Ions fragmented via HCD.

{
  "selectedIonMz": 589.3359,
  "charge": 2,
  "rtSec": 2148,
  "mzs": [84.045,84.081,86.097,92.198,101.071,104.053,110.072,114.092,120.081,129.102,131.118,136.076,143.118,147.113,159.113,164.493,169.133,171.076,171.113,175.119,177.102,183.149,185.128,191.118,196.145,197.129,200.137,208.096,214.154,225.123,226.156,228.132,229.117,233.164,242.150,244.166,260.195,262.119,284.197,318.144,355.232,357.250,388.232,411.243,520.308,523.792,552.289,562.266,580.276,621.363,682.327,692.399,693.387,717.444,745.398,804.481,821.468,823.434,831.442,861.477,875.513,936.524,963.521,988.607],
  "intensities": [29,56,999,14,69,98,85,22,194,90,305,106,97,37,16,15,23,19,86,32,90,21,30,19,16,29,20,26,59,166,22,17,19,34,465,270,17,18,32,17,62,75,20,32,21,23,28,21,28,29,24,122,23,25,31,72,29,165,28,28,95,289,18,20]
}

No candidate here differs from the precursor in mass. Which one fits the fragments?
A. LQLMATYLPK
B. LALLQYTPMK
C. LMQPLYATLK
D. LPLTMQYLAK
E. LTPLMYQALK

A; LQLMATYLPK. Looking at matched b and y ions, we get 10 for A, 2 for B, 2 for C, 1 for D and 3 for E.

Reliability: confident
Explained peaks: [(84.045, "immonium Q-NH3"), (84.081, "immonium K-NH3"), (86.097, "immonium L/I"), (101.071, "immonium Q"), (104.053, "immonium M"), (129.102, "y(1)-H2O"), (136.076, "immonium Y"), (147.113, "y(1)"), (214.154, "a(2)"), (225.123, "b(2)-NH3"), (226.156, "y(2)-H2O"), (242.150, "b(2)"), (244.166, "y(2)"), (355.232, "b(3)"), (357.250, "y(3)"), (520.308, "y(4)"), (523.792, "y(9)-H2O++"), (621.363, "y(5)"), (692.399, "y(6)"), (823.434, "y(7)"), (936.524, "y(8)")]